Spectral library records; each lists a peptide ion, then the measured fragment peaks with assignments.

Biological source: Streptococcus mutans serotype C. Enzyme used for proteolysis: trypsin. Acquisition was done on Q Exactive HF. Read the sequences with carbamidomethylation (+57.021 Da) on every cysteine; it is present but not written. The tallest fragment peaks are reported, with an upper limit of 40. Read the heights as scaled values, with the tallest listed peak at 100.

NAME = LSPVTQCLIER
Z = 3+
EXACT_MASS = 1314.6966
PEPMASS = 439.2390
| m/z | Abund | label |
| ---: | ---: | ---: |
| 101.072 | 13.2 | imm Q |
| 110.072 | 34.3 |  |
| 116.017 | 6.4 |  |
| 120.081 | 19.4 |  |
| 129.067 | 8.0 |  |
| 129.102 | 72.0 |  |
| 130.086 | 12.1 |  |
| 133.043 | 21.1 | imm C(cam) |
| 136.075 | 40.9 |  |
| 138.055 | 10.0 |  |
| 143.118 | 11.6 |  |
| 147.113 | 25.6 |  |
| 169.133 | 46.6 | int. PV-CO |
| 173.128 | 40.9 | a2+ |
| 175.119 | 69.6 | y1+ |
| 185.093 | 7.3 | int. SP |
| 197.129 | 30.1 | int. PV |
| 199.180 | 8.2 | int. LI-CO |
| 201.123 | 42.3 | b2+ |
| 211.144 | 6.8 |  |
| 215.910 | 13.3 |  |
| 215.936 | 49.0 |  |
| 227.175 | 7.3 | int. LI |
| 229.166 | 6.1 |  |
| 280.166 | 27.2 | b3-H2O+ |
| 298.178 | 13.0 | b3+ |
| 300.156 | 6.6 |  |
| 304.160 | 46.4 | y2+ |
| 373.280 | 9.0 |  |
| 417.244 | 100.0 | y3+ |
| 426.236 | 9.9 | int. PVTQ |
| 443.266 | 7.1 |  |
| 471.343 | 8.2 |  |
| 480.282 | 9.0 | b5-H2O+ |
| 530.329 | 55.3 | y4+ |
| 595.349 | 7.2 |  |
| 690.363 | 45.9 | y5+ |
| 919.462 | 26.1 | y7+ |
Match confidence: high

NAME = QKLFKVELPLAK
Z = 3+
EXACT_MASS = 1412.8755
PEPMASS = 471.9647
| m/z | Abund | label |
| ---: | ---: | ---: |
| 102.055 | 20.5 | imm E |
| 110.072 | 15.4 |  |
| 120.081 | 49.8 | b2-H2O++ |
| 129.102 | 100.0 | y1-H2O+ |
| 130.086 | 28.6 | y1-NH3+ |
| 136.076 | 19.5 |  |
| 147.113 | 37.3 | y1+ |
| 158.093 | 11.0 |  |
| 173.129 | 4.3 |  |
| 183.149 | 6.5 |  |
| 185.164 | 4.8 |  |
| 186.087 | 5.3 |  |
| 211.145 | 11.1 |  |
| 215.139 | 11.5 |  |
| 218.150 | 12.0 | y2+ |
| 223.106 | 8.2 |  |
| 239.150 | 5.8 | b2-H2O+ |
| 240.135 | 12.5 | b2-NH3+ |
| 243.135 | 4.7 |  |
| 258.144 | 8.7 |  |
| 260.196 | 4.2 |  |
| 303.701 | 4.9 |  |
| 331.233 | 4.3 | y3+ |
| 335.207 | 5.6 |  |
| 340.193 | 5.5 |  |
| 345.213 | 32.0 |  |
| 353.220 | 4.5 | b3-NH3+ |
| 358.208 | 4.9 |  |
| 428.287 | 29.7 | y4+ |
| 458.298 | 5.1 |  |
| 500.286 | 5.2 | b4-NH3+ |
| 501.342 | 4.4 |  |
| 514.295 | 16.4 |  |
| 541.372 | 10.3 | y5+ |
| 607.291 | 4.7 |  |
| 630.384 | 6.6 |  |
| 670.409 | 6.3 | y6+ |
| 708.392 | 15.1 |  |
| 769.476 | 10.9 | y7+ |
| 816.440 | 5.8 |  |
Match confidence: high